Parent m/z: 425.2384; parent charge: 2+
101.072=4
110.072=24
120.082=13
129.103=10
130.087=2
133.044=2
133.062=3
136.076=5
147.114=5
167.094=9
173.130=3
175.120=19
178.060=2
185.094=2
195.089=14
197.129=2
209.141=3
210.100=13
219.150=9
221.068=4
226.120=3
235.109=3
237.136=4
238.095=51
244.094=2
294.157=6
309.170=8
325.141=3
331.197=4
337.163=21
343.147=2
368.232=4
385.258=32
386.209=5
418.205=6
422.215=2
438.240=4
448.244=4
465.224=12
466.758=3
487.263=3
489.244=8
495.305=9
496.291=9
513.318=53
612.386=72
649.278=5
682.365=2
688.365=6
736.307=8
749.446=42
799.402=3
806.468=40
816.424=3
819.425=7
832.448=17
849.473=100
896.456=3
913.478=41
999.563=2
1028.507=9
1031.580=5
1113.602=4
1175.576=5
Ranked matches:
- (carb)-GHVQPIR, probability 0.85
Monoisotopic mass: 848.4617 Da
Mass error: +0.7 ppm
Matched intensity: 62%
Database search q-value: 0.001
Measured neutral mass: 848.462 Da
Peak identities:
  175.120 y(1) +R
  385.258 y(3) +PI
  513.318 y(4) +Q
  612.386 y(5) +V
  749.446 y(6) +H
  238.095 b(2) +(carb)-GH
  337.163 b(3) +V
  465.224 b(4) +Q
  368.232 y(3)-NH3
  495.305 y(4)-H2O
  496.291 y(4)-NH3
  210.100 a(2)
  309.170 a(3)
  849.473 prec
  209.141 int. HV-CO
  226.120 int. QP
  237.136 int. HV
  101.072 Imm-Q
  110.072 Imm-H

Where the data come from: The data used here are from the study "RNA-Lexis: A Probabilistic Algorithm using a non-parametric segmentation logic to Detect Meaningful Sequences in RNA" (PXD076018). The sample was taken from Homo sapiens. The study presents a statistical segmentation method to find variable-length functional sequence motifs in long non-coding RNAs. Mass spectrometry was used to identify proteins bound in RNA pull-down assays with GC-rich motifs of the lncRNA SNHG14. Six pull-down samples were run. Proteins were cut into peptides with trypsin. The instrument in this experiment was Orbitrap Exploris 480. These are deconvoluted peaks, so an ion of higher charge, the precursor included, can appear at its 1+ m/z.